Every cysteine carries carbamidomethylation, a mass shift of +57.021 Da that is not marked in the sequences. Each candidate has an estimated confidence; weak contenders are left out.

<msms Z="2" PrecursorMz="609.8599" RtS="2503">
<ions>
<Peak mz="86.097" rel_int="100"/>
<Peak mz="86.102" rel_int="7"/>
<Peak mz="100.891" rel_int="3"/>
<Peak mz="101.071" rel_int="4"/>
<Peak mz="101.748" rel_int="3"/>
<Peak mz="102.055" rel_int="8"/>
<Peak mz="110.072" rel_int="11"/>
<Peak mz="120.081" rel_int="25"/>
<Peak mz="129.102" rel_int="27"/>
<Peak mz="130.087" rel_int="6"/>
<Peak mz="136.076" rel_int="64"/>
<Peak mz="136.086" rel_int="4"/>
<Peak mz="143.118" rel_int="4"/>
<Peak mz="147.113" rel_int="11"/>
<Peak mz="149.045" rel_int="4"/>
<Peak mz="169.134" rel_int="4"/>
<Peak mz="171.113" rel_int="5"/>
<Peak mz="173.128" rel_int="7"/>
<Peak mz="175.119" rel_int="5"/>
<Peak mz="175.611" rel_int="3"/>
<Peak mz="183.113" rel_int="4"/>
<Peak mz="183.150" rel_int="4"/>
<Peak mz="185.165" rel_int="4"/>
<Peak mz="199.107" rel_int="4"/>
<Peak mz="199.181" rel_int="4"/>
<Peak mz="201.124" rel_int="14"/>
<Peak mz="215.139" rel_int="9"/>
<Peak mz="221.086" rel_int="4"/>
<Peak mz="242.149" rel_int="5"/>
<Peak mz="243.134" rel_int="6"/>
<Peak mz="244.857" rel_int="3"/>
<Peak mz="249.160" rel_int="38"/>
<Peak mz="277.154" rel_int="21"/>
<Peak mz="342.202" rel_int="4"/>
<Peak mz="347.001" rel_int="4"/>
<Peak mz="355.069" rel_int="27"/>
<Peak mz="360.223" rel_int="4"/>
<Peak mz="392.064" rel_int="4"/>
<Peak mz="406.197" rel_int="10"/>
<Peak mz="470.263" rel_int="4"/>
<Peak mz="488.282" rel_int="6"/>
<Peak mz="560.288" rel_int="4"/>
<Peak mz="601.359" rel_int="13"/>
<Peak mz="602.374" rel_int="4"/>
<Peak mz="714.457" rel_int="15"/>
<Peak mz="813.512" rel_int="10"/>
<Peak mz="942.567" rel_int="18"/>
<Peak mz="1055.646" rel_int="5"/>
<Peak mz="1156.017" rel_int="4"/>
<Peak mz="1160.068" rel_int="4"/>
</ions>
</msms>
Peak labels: 147.113 = y_1 +K | 360.223 = y_3 +NV | 488.282 = y_4 +Q | 601.359 = y_5 +L | 714.457 = y_6 +I | 813.512 = y_7 +V | 942.567 = y_8 +E | 1055.646 = y_9 +L | 277.154 = b_2 +YL | 406.197 = b_3 +E | 129.102 = y_1-H2O | 130.087 = y_1-NH3 | 249.160 = a_2 | 215.139 = LE-CO internal | 242.149 = LQ internal | 243.134 = LE internal | 342.202 = LEV internal | 86.097 = imm L/I | 101.071 = imm Q | 102.055 = imm E | 136.076 = imm Y
Match: YLEVILQNVK
Confidence in the match: 0.99
Other contenders: -
Modifications: none
Calculated monoisotopic mass: 1217.7020 Da
Error: +2.7 ppm
Intensity explained: 68%
Bonds covered: 8 of 9
From protein: Histidinol-phosphatase (ANACAC_02646, B0MGD5)
Residues whose order the peaks leave open: N8-V9

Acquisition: Species listed for the study: Anaerostipes caccae and Pseudoramibacter alactolyticus. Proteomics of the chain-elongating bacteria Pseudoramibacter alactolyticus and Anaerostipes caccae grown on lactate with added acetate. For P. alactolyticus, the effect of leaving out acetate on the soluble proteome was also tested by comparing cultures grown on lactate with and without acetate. Mid-exponential cell pellets lysed by bead beating in deoxycholate/B-PER, TCA precipitation, reduction/alkylation, trypsin digestion, C18 tip cleanup; label-free nanoLC-MS/MS on Q Exactive, C18, positive mode, Top10 DDA. Experimental condition: material: cells; time: mid-exponential phase. Peptides were generated by digestion with trypsin. Setup: Q Exactive, HCD.